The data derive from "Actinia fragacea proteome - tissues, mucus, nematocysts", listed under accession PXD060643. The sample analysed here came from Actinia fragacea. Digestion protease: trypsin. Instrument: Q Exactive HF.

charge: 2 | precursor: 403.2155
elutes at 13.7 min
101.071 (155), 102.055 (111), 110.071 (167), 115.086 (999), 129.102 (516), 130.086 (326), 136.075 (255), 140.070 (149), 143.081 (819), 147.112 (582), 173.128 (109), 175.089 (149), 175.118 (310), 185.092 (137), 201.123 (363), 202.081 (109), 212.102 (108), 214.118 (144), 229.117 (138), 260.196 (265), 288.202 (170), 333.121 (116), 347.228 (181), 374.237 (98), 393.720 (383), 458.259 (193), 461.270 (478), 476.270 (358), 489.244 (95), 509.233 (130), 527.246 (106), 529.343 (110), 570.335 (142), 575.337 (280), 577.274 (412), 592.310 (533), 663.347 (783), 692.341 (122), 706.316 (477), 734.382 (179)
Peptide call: AAAMSNLK
ID confidence: confident, 99%
Chemical formula: C33H60N10O11S; Calculated monoisotopic mass: 804.4164 Da; Error: +0.1 ppm; Share of listed intensity explained: 53%; Backbone bonds with an ion: 7 of 7; Source protein: Retinal dehydrogenase 1-like (LOC116289168, A0A6P8HH62); Location: 244-251; Residues the ladder does not order: none
Identified fragments: 147.11 y1, 260.20 y2, 374.24 y3, 461.27 y4, 592.31 y5, 663.35 y6, 734.38 y7, 143.08 b2, 214.12 b3, 129.10 y1-H2O, 130.09 y1-NH3, 115.09 a2, 202.08 int SN, 333.12 int MSN